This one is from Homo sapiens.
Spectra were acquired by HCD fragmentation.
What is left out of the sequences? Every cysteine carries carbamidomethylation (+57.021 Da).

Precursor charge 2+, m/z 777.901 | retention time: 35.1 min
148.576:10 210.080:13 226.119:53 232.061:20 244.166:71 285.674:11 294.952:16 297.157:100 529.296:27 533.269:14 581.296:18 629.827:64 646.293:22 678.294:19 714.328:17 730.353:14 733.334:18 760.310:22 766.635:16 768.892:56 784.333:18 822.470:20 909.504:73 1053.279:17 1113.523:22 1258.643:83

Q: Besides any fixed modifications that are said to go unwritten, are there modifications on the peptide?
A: No, none to report.

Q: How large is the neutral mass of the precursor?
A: 1553.787 Da; that is (m/z − 1.00728) times 2.

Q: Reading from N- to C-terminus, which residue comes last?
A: Residue: lysine (K).

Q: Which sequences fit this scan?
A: PQAPHDSPPVSPTPK
Estimated confidence: confident

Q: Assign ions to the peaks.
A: {"y2": 244.17, "y5": 529.30, "y8": 822.47, "y9": 909.50, "y11++": 581.30, "y12": 1258.64, "y12++": 629.83, "b2": 226.12, "b3": 297.16, "b6": 646.29, "b7": 733.33, "b11": 1113.52, "precursor-H2O++": 768.89}